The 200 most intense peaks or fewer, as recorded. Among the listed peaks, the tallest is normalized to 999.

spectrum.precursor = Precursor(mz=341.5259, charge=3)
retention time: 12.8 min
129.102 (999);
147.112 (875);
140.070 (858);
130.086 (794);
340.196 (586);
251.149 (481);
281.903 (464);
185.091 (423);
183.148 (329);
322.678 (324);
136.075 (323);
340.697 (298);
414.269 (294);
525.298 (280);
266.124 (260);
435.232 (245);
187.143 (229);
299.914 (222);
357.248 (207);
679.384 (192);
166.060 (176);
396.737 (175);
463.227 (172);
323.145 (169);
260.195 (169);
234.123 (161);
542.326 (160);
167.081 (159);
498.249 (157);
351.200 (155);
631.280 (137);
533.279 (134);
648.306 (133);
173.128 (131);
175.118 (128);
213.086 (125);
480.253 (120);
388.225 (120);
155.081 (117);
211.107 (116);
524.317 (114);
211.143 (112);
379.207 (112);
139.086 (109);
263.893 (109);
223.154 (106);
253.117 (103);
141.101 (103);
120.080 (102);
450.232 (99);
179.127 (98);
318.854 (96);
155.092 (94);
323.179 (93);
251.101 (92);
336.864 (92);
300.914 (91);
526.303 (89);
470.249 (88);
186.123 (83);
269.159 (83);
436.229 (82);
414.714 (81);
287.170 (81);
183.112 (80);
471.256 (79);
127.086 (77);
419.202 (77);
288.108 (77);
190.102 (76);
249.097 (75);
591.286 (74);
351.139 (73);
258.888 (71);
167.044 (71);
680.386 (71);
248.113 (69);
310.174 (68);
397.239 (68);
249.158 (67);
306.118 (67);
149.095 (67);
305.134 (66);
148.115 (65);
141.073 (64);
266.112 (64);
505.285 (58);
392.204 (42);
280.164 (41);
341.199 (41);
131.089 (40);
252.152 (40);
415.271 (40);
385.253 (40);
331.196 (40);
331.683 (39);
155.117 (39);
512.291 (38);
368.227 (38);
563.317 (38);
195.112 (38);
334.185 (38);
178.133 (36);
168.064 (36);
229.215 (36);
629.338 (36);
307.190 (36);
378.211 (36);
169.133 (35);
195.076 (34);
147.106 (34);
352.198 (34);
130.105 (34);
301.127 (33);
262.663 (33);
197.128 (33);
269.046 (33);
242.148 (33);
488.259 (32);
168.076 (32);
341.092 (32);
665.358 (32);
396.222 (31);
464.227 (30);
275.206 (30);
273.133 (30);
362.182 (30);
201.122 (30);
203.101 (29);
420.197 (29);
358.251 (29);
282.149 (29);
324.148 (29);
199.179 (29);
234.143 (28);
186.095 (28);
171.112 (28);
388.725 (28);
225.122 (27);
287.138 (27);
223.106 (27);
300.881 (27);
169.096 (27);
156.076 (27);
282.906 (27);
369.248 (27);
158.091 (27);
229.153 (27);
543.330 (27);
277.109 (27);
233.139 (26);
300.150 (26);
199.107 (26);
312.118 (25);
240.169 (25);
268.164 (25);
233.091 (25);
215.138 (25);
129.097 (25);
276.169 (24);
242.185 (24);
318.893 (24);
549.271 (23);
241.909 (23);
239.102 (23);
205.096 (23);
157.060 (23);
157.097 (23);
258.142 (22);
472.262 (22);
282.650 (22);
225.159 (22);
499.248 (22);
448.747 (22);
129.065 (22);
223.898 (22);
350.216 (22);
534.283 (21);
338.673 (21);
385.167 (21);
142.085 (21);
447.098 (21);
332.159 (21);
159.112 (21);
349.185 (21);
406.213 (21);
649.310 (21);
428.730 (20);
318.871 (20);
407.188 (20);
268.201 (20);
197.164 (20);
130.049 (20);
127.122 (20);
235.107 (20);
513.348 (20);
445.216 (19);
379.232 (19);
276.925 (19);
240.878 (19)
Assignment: ETLHQGPIK
Certainty: 99%
Monoisotopic mass: 1021.5556 Da | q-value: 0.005 | Protein match: Protein PET117, mitochondrial (PET117, Q02771) | Observed mass: 1021.556 Da | Stretches of unproven order: E1-T2
Fragment matches:
147.11: y1
260.20: y2
357.25: y3
179.13: y3(2+)
414.27: y4
542.33: y5
679.38: y6
396.74: y7(2+)
129.10: y1-H2O
130.09: y1-NH3
242.19: y2-H2O
525.30: y5-NH3
331.68: y6-NH3(2+)
388.23: y7-NH3(2+)
213.09: b2-H2O
463.23: b4-H2O
591.29: b5-H2O
648.31: b6-H2O
203.10: a2
268.16: internal GPI
323.15: internal HQG
334.19: internal TLH-H2O
352.20: internal TLH
379.21: internal LHQ
396.22: internal QGPI
420.20: internal HQGP
436.23: internal LHQG
480.25: internal TLHQ
130.11: y1-H2O 13C
131.09: y1-NH3 13C
148.12: y1 13C
324.15: internal HQG 13C
358.25: y3 13C
388.73: y7-NH3(2+) 13C
397.24: y7(2+) 13C
415.27: y4 13C
464.23: b4-H2O 13C
526.30: y5-NH3 13C
543.33: y5 13C
649.31: b6-H2O 13C
680.39: y6 13C

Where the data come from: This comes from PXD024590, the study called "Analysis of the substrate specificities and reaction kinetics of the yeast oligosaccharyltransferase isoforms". This sample is of Saccharomyces cerevisiae origin. The sample: strain: BY4742 derivative; material: purified oligosaccharyltransferase complex; genotype: OST3 complex only (ost6 deletion, OST3 overexpression, OST4-1D4 tag); extract: tryptic peptides, EndoH deglycosylated. Digestion of the proteins employed trypsin. The instrument in this experiment was Q Exactive; ions were fragmented by HCD.